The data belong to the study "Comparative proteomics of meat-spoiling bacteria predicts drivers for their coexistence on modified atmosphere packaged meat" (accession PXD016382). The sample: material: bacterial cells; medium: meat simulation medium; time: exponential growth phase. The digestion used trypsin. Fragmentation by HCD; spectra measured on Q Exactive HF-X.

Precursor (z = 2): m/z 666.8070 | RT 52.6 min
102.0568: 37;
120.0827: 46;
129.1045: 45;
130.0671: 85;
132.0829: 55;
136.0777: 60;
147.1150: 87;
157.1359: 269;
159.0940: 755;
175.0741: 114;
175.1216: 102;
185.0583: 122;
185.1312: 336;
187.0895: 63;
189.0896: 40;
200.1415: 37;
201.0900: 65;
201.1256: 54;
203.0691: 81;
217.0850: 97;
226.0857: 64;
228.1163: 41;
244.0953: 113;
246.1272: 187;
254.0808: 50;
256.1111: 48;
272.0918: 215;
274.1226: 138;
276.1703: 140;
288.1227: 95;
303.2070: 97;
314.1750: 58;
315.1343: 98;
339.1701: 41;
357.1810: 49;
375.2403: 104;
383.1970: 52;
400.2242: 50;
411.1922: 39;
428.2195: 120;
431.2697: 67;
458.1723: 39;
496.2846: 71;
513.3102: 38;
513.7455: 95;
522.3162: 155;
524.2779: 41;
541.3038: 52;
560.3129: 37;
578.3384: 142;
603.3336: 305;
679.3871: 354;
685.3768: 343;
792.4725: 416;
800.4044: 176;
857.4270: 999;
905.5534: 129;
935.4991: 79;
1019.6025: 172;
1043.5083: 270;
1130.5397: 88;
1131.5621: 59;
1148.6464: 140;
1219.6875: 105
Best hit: DSSWGDYFVTR
Certainty: firm
Modified residues: none | Formula: C60H81N15O20 | Precursor mass error: +15.9 ppm | Share of listed intensity explained: 50% | Cleavages seen: 9 of 10 | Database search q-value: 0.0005 | Measured neutral mass: 1331.599 Da | Residues the ladder does not order: D1-S2
Peaks accounted for:
y_1	175.1216
y_2	276.1703
y_3	375.2403
y_4	522.3162
y_5	685.3768
y_6	800.4044
y_7	857.4270
y_8	1043.5083
y_9	1130.5397
b_2	203.0691
y_8-NH3^2+	513.7455
b_2-H2O	185.0583
b_3-H2O	272.0918
b_4-H2O	458.1723
a_2	175.0741
int. VT	201.1256
int. SW-CO	246.1272
int. SW-H2O	256.1111
int. SW	274.1226
Imm-F	120.0827
Imm-Y	136.0777
Imm-W	159.0940
Looks chimeric with: IAENLLTFQGVK/2 at m/z 666.89, with y_1 147.1150, b_2 185.1312, y_3 303.2070, b_3 314.1750, b_4 428.2195, y_4 431.2697, b_5 541.3038, y_5 578.3384, y_6 679.3871, y_7 792.4725, y_8 905.5534, y_9 1019.6025, y_10 1148.6464, y_11 1219.6875